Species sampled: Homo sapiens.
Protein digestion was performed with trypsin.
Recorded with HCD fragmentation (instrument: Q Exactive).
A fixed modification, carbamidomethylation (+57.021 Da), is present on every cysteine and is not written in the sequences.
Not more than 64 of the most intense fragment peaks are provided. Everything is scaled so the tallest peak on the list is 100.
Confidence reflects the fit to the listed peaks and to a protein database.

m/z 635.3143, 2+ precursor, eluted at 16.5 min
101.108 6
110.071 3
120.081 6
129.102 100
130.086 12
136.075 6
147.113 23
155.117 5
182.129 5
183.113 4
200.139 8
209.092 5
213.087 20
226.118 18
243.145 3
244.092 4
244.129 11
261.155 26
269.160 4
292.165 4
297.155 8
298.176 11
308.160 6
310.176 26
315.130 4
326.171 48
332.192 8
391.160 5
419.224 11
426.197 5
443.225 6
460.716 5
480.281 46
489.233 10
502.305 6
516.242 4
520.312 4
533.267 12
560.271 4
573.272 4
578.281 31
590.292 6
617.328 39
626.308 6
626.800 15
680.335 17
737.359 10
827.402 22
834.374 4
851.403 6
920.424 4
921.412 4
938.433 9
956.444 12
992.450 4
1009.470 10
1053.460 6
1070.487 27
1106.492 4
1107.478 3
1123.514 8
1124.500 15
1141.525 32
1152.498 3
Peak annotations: [(147.113, "y1 +K"), (261.155, "y2 +N"), (332.192, "y3 +A"), (419.224, "y4 +S"), (533.267, "y5 +N"), (680.335, "y6 +F"), (827.402, "y7 +F"), (956.444, "y8 +E"), (1070.487, "y9 +N"), (1141.525, "y10 +A"), (200.139, "b2 +KA"), (443.225, "b4 +NE"), (590.292, "b5 +F"), (737.359, "b6 +F"), (851.403, "b7 +N"), (938.433, "b8 +S"), (1009.470, "b9 +A"), (1123.514, "b10 +N"), (129.102, "y1-18"), (130.086, "y1-17"), (243.145, "y2-18"), (244.129, "y2-17"), (516.242, "y5-17"), (1053.460, "y9-17"), (1124.500, "y10-17"), (182.129, "b2-18"), (183.113, "b2-17"), (297.155, "b3-17"), (426.197, "b4-17"), (834.374, "b7-17"), (920.424, "b8-18"), (921.412, "b8-17"), (460.716, "b8-18^2+"), (992.450, "b9-17"), (1106.492, "b10-17"), (101.108, "a1"), (626.308, "precursor-18^2+"), (626.800, "precursor-17^2+"), (244.092, "NE internal"), (315.130, "ANE internal"), (391.160, "NEF internal"), (120.081, "immonium F")]
Best match: KANEFFNSANK
Estimated probability: 99%
Molecular formula: C56H84N16O18
Theoretical neutral mass: 1268.6149 Da
Precursor error: -0.7 ppm
Observed mass: 1268.614 Da
Order not shown by the fragments: none